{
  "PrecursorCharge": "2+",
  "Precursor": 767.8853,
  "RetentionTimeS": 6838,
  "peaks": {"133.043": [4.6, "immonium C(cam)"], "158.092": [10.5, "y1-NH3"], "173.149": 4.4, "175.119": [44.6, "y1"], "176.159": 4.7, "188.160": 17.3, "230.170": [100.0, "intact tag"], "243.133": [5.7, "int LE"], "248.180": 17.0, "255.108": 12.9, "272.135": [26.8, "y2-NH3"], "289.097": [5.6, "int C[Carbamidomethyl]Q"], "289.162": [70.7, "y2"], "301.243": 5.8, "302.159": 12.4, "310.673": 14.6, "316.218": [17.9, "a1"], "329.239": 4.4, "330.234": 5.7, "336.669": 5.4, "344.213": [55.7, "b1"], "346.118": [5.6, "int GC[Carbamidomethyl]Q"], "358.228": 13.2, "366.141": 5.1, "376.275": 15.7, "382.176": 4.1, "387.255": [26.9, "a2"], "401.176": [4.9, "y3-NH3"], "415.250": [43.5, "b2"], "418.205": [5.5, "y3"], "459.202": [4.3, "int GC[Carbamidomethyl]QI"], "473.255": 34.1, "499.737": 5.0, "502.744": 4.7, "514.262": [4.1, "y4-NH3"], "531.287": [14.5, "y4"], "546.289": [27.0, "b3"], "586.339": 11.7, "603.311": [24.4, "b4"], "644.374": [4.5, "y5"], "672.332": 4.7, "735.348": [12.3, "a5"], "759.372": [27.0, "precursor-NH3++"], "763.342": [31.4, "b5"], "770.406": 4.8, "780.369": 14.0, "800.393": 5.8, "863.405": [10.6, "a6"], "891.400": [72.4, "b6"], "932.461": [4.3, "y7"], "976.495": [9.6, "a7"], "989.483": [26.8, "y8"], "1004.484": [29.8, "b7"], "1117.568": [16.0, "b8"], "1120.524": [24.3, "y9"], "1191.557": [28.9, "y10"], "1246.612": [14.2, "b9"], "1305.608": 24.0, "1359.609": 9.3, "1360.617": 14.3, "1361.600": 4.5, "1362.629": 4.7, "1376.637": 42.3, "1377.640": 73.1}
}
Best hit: [TMT6plex]-NAMGC[Carbamidomethyl]QILENR
Confidence in the match: confident, 99%
Theoretical neutral mass: 1533.7595 Da | Error: -2.2 ppm | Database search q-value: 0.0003 | Species: Homo sapiens | Observed mass: 1533.756 Da | Residues whose order the peaks leave open: none

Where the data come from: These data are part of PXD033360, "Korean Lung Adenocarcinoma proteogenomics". Organism(s): Homo sapiens. Sample details: material: lung tissue; clinical group: never-smoker lung adenocarcinoma without EGFR or ALK alteration; extract: tryptic peptides, high-pH reversed-phase fraction, global proteome; fraction: 10. Digest: trypsin. Instrument: Q Exactive (fragmentation by HCD).